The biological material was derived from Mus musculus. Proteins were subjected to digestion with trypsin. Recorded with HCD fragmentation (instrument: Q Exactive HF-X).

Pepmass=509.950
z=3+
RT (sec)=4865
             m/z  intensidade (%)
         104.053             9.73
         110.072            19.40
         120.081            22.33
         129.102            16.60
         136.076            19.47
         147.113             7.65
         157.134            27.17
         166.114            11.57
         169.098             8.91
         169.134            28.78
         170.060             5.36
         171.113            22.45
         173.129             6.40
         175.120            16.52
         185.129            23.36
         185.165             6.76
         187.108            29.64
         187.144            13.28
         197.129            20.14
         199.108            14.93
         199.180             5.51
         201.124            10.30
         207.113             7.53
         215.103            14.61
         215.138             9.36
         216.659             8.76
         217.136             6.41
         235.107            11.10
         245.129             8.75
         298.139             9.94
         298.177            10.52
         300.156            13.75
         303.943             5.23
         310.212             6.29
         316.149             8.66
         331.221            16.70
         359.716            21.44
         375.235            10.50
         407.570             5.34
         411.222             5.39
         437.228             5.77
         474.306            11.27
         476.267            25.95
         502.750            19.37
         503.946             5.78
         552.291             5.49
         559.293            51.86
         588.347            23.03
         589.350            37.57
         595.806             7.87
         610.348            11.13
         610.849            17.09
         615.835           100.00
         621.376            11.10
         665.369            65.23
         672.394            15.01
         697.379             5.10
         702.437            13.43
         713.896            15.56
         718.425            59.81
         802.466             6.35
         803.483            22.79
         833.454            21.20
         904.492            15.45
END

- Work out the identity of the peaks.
  y1+: 175.120
y2+: 331.221
y2++: 166.114
y7++: 437.228
y8++: 502.750
y9++: 559.293
y10++: 615.835
y11++: 665.369
y12++: 713.896
y12+++: 476.267
b2+: 199.108
b3+: 298.177
a2+: 171.113
precursor-H2O+++: 503.946
PVL internal: 310.212
Imm-M: 104.053

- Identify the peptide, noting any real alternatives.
  1) TPVLLMLGQEDRR - 99%
Probably co-isolated: IADPFVLSR [z=2] - b2+ 185.129, b3+ 300.156, y3+ 375.235, y4+ 474.306, y5+ 621.376, y6+ 718.425, y7+ 833.454, y8+ 904.492